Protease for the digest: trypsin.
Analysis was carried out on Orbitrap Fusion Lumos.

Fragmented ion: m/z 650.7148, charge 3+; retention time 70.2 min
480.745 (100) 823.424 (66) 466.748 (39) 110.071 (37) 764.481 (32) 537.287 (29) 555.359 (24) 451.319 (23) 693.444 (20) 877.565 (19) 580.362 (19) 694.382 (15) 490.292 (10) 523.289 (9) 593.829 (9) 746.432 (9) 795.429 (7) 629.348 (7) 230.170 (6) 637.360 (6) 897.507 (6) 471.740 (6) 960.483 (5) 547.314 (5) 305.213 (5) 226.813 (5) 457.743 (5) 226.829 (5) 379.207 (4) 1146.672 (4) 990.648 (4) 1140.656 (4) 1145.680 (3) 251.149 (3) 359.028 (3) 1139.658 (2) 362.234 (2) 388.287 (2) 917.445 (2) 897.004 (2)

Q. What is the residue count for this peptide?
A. Peptide length = 12 residues.

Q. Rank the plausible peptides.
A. [TMTpro]-GQFGEHLIALEK[TMTpro]
Reliability: near certain

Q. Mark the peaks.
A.
- b6²⁺, 480.745
- b5, 823.424
- imm H, 110.071
- y4, 764.481
- b7²⁺, 537.287
- y1, 451.319
- y3, 693.444
- y5, 877.565
- y2, 580.362
- b4, 694.382
- b2, 490.292
- b8²⁺, 593.829
- a5, 795.429
- b9²⁺, 629.348
- b3, 637.360
- b6-H2O²⁺, 471.740
- b6, 960.483
- intact tag, 305.213
- y6, 990.648
- int. HL, 251.149
- b1, 362.234

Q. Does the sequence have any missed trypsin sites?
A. No, none.

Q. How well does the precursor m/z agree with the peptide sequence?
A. m/z calculated: 650.7150. Resulting error: -0.3 ppm.

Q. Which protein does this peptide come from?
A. Uncharacterized protein (Bd2369, Q6MKL9), residues 332 to 343.

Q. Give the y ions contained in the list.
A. y1, y2, y3, y4, y5 and y6.